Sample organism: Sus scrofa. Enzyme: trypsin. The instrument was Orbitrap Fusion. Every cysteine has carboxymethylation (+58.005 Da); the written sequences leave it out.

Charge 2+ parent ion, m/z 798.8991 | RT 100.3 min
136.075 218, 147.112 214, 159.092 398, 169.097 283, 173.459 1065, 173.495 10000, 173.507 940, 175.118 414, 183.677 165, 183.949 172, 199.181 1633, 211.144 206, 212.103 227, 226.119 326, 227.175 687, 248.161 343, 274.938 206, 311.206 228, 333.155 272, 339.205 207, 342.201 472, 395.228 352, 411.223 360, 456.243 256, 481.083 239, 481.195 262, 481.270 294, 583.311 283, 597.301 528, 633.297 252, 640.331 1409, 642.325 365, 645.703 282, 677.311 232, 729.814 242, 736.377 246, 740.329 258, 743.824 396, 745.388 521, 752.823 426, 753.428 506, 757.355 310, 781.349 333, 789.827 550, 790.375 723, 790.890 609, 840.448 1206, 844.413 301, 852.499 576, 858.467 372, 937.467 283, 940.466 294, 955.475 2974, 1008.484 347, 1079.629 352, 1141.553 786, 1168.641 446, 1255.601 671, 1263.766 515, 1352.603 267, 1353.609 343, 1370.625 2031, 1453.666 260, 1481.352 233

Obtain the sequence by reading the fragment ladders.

The neutral mass of the precursor (m/z 798.8991, 2+) is 1595.784 Da.

y series | from C-terminus | start H2O + H+ (19.018):
y1 147.112: +128.094 = K
y2 248.161: +101.049 = T
y3 395.228: +147.067 = F
y5 583.311: +188.083 = a gap (could be S + T, in either order)
y6 640.331: +57.020 = G
y8 840.448: +200.117 = a gap (could be L/I + S, or T + V, in either order)
y9 955.475: +115.027 = D
y10 1141.553: +186.078 = W
y11 1255.601: +114.048 = N
y12 1370.625: +115.024 = D
Last y ion to whole peptide (MH+): 226.17 = maybe L/I + L/I

b series, N-terminal end first, starting from the mass of a proton (1.007):
b2 227.175: +226.168 = maybe L/I + L/I
b3 342.201: +115.026 = D
b4 456.243: +114.042 = N
b5 642.325: +186.082 = W
b6 757.355: +115.030 = D

The steps fix {226.168}DNWD{200.117}G{188.083}FTK, where a mass stands for residues that they leave open.

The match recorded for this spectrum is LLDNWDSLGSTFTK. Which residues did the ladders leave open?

The gap of 226.168 is LL, calculated 226.168.
The gap of 200.117 is SL, calculated 200.116.
The gap of 188.083 is ST, calculated 188.080.
Total: 1595.783 Da calculated, 1595.784 Da from the precursor.

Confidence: high, 99%
Peak annotations:
147.11 y1
248.16 y2
395.23 y3
583.31 y5
640.33 y6
840.45 y8
955.48 y9
1141.55 y10
1255.60 y11
1370.63 y12
227.18 b2
342.20 b3
456.24 b4
642.33 b5
757.36 b6
937.47 y9-H2O
1352.60 y12-H2O
1353.61 y12-NH3
677.31 y12-NH3²⁺
740.33 b6-NH3
199.18 a2
790.38 p-NH3²⁺
159.09 imm(W)